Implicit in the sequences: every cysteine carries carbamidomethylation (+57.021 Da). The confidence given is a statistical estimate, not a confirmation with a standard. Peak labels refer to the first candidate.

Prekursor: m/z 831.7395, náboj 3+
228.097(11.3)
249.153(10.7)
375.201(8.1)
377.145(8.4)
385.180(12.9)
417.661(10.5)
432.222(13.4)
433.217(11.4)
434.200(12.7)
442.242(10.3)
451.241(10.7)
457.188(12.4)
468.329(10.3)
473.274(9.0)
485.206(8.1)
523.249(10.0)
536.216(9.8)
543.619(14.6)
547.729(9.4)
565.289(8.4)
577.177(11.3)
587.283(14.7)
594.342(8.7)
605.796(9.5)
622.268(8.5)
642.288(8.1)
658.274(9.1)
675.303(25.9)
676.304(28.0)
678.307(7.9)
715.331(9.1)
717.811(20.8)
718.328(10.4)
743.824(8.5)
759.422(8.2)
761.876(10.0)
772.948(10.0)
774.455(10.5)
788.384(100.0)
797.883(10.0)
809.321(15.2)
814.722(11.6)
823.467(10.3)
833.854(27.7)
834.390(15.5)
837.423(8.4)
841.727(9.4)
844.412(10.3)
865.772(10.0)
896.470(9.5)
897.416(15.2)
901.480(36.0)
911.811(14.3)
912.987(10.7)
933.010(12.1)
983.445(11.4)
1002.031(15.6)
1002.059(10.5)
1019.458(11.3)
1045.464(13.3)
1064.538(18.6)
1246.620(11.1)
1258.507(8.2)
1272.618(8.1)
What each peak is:
  375.201 internal NFI
  432.222 y4
  442.242 y8-H2O²⁺
  451.241 y8²⁺
  485.206 internal SSYF
  658.274 y6-NH3
  675.303 y6
  788.384 y7
  897.416 b8
  901.480 y8
  1064.538 y9
Leading candidate: IGSSYFQNFIGSQYILNENGNK
P(correct): 90%
Other candidates: none
Mods: none | Mass error: -0.2 ppm | Explained intensity: 29% | Backbone bonds with an ion: 6 of 21 | From protein: Anaerobic ribonucleoside-triphosphate reductase (Fjoh_4058, A5FCK4) | Organism: Flavobacterium johnsoniae | Order not shown by the fragments: I1-N8, F9-Q13, N17-E18, N19-K22

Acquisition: The biological source of the sample is Flavobacterium johnsoniae. Experimental condition: medium: CYE medium. The protein sample was treated with trypsin for digestion. Instrument of acquisition: timsTOF Pro.